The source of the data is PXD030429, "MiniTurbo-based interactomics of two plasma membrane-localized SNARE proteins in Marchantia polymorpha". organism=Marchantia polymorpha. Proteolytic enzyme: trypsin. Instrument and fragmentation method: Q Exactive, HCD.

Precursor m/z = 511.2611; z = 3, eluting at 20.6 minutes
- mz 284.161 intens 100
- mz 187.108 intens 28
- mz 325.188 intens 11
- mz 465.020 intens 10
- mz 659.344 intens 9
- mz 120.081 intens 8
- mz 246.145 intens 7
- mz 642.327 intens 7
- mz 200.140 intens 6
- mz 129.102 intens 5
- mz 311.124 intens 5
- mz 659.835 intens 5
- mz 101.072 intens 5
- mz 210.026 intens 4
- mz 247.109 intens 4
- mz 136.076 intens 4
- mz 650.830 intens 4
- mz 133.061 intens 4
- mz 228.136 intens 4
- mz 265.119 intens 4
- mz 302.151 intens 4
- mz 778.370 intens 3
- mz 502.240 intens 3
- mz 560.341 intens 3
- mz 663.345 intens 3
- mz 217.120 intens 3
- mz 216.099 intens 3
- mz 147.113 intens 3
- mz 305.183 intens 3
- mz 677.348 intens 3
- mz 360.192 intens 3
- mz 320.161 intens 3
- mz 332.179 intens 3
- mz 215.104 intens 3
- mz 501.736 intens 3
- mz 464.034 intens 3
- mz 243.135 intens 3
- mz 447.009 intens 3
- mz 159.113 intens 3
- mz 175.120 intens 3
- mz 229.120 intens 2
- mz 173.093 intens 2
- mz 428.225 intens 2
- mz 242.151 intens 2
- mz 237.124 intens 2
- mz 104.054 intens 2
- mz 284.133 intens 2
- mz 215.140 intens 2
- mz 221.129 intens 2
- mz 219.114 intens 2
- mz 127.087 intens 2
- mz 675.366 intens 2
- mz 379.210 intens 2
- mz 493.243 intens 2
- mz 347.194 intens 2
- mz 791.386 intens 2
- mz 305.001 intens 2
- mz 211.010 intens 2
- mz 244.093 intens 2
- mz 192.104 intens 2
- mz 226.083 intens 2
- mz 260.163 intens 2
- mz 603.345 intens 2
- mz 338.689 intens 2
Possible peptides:
1. DVGRVDVNDEKGTK (99%)
Modified residues: none
Formula: C62H106N20O25
Monoisotopic mass: 1530.7638 Da
Share of listed intensity explained: 20%
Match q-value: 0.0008
Observed mass: 1530.761 Da
Stretches of unproven order: D1-V2, G3-R4, V5-D6, D9-K11, G12-T13
Peaks accounted for:
- mz 284.161 intens 100 unassigned
- mz 187.108 intens 28 a2
- mz 325.188 intens 11 unassigned
- mz 465.020 intens 10 unassigned
- mz 659.344 intens 9 y12^2+
- mz 120.081 intens 8 unassigned
- mz 246.145 intens 7 unassigned
- mz 642.327 intens 7 b6
- mz 200.140 intens 6 unassigned
- mz 129.102 intens 5 y1-H2O
- mz 311.124 intens 5 unassigned
- mz 659.835 intens 5 unassigned
- mz 101.072 intens 5 unassigned
- mz 210.026 intens 4 unassigned
- mz 247.109 intens 4 unassigned
- mz 136.076 intens 4 unassigned
- mz 650.830 intens 4 y12-NH3^2+
- mz 133.061 intens 4 unassigned
- mz 228.136 intens 4 unassigned
- mz 265.119 intens 4 unassigned
- mz 302.151 intens 4 unassigned
- mz 778.370 intens 3 unassigned
- mz 502.240 intens 3 unassigned
- mz 560.341 intens 3 unassigned
- mz 663.345 intens 3 unassigned
- mz 217.120 intens 3 unassigned
- mz 216.099 intens 3 unassigned
- mz 147.113 intens 3 y1
- mz 305.183 intens 3 y3
- mz 677.348 intens 3 y6
- mz 360.192 intens 3 unassigned
- mz 320.161 intens 3 unassigned
- mz 332.179 intens 3 unassigned
- mz 215.104 intens 3 b2
- mz 501.736 intens 3 unassigned
- mz 464.034 intens 3 unassigned
- mz 243.135 intens 3 unassigned
- mz 447.009 intens 3 unassigned
- mz 159.113 intens 3 unassigned
- mz 175.120 intens 3 unassigned
- mz 229.120 intens 2 unassigned
- mz 173.093 intens 2 unassigned
- mz 428.225 intens 2 b4
- mz 242.151 intens 2 unassigned
- mz 237.124 intens 2 unassigned
- mz 104.054 intens 2 unassigned
- mz 284.133 intens 2 unassigned
- mz 215.140 intens 2 unassigned
- mz 221.129 intens 2 unassigned
- mz 219.114 intens 2 unassigned
- mz 127.087 intens 2 unassigned
- mz 675.366 intens 2 unassigned
- mz 379.210 intens 2 unassigned
- mz 493.243 intens 2 unassigned
- mz 347.194 intens 2 unassigned
- mz 791.386 intens 2 y7
- mz 305.001 intens 2 unassigned
- mz 211.010 intens 2 unassigned
- mz 244.093 intens 2 unassigned
- mz 192.104 intens 2 unassigned
- mz 226.083 intens 2 unassigned
- mz 260.163 intens 2 unassigned
- mz 603.345 intens 2 unassigned
- mz 338.689 intens 2 unassigned